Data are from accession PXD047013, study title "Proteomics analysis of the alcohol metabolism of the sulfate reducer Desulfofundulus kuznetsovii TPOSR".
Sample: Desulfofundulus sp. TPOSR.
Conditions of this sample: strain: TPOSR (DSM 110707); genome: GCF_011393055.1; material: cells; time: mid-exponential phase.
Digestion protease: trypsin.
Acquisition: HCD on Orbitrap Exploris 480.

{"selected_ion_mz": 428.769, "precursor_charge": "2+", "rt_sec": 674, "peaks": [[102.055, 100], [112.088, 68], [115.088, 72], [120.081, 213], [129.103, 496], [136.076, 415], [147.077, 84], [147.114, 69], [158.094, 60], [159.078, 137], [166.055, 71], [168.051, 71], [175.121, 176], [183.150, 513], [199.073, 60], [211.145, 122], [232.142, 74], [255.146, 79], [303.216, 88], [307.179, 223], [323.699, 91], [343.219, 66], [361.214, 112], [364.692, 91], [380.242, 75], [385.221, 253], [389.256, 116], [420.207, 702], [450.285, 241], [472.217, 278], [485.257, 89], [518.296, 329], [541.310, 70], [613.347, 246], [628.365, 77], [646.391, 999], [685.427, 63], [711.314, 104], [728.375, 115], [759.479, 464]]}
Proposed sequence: PLKETIR
Estimated confidence: 0.98
Close rivals: none in contention
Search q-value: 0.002
Protein: ATP synthase subunit beta (atpD, A0A1M6HP77)
Measured neutral mass: 855.523 Da
Peptide ends: one end was not made by the enzyme
Order taken from the database: T5-I6
Peaks accounted for:
y5: 646.391
a2: 183.150
y6: 759.479
y4: 518.296
y1: 175.121
b2: 211.145
y3: 389.256
immonium E: 102.055
y5++: 323.699
y6++: 380.242
immonium R-NH3: 112.088
y1-NH3: 158.094